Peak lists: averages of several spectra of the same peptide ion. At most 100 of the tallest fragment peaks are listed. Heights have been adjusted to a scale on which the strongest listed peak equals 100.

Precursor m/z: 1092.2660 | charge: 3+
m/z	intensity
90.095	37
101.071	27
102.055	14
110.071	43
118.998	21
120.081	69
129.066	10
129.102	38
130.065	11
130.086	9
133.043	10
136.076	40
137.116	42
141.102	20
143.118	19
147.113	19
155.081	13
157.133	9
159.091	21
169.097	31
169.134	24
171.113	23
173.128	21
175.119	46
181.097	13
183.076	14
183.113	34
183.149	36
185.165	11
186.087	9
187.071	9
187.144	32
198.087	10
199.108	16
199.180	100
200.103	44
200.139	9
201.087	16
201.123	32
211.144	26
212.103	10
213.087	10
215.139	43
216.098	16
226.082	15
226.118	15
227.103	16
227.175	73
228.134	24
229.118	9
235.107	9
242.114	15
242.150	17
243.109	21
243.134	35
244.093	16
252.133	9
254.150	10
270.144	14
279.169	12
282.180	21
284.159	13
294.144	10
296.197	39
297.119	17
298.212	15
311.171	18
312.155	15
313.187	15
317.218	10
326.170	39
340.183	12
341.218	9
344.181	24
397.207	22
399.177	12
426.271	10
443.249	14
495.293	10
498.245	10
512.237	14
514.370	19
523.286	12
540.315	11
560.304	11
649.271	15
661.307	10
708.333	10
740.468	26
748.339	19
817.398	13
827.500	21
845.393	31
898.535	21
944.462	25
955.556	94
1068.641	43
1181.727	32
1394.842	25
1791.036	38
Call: LIAQNPVSYN[Deamidated]FHVPLADGGVLLGASPELLLR (good, 85%) / LIAQN[Deamidated]PVSYNFHVPLADGGVLLGASPELLLR (speculative, 5%)
The fragments leave the site open.
Explained intensity: 42% | Bond coverage: 14 of 30 | Protein's organism: Escherichia coli
Peak annotations under the best match:
m/z 175.119: y1 +R
m/z 514.370: y4 +LLL
m/z 740.468: y6 +PE
m/z 827.500: y7 +S
m/z 898.535: y8 +A
m/z 955.556: y9 +G
m/z 1068.641: y10 +L
m/z 1181.727: y11 +L
m/z 1394.842: y14 +GGV
m/z 1791.036: y18
m/z 227.175: b2 +LI
m/z 298.212: b3 +A
m/z 426.271: b4 +Q
m/z 540.315: b5 +N
m/z 523.286: b5-17
m/z 199.180: a2
m/z 198.087: internal GAS-18
m/z 216.098: internal GAS
m/z 242.150: internal LGA
m/z 244.093: internal ADG
m/z 282.180: internal PLA
m/z 284.159: internal PVS
m/z 311.171: internal NPV
m/z 313.187: internal IAQ
m/z 340.183: internal PEL
m/z 397.207: internal PLAD
m/z 101.071: Imm-Q
m/z 102.055: Imm-E
m/z 110.071: Imm-H
m/z 120.081: Imm-F
m/z 136.076: Imm-Y

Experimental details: Sample origin: Escherichia coli. The peptide ions were fragmented by HCD.